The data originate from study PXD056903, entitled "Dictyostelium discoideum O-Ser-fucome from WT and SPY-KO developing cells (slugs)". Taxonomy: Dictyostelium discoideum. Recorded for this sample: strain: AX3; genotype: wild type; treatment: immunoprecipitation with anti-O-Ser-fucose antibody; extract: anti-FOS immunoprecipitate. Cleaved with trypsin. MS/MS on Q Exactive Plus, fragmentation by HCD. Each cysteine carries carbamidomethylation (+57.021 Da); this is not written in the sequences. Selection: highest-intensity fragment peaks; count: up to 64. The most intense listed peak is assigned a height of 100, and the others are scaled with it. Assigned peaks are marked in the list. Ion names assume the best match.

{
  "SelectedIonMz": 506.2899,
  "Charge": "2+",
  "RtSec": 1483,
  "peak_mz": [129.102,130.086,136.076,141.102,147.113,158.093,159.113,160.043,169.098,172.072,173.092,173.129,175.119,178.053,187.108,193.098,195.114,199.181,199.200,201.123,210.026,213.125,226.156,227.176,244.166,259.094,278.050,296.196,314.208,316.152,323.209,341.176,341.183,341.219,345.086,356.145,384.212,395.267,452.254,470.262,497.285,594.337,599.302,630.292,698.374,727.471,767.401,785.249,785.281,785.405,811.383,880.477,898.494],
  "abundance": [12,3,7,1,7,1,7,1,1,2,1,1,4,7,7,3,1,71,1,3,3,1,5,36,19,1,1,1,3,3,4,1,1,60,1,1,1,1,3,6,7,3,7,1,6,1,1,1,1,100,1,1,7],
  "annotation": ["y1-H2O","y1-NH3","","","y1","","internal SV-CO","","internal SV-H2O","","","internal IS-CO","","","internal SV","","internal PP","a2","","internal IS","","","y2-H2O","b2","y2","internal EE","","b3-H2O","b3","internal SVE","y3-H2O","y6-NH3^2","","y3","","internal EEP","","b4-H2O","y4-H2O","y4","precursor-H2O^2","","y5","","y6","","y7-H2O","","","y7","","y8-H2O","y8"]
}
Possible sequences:
* IISVEEPPK (confidence 99%)
Chemical formula: C46H78N10O15
Precursor error: +0.4 ppm
Share of listed intensity explained: 89%
Bonds covered: 8 of 8
From protein: Electron transfer flavoprotein subunit beta (etfb, Q54YZ4)
Position in protein: 219-227
Order not shown by the fragments: none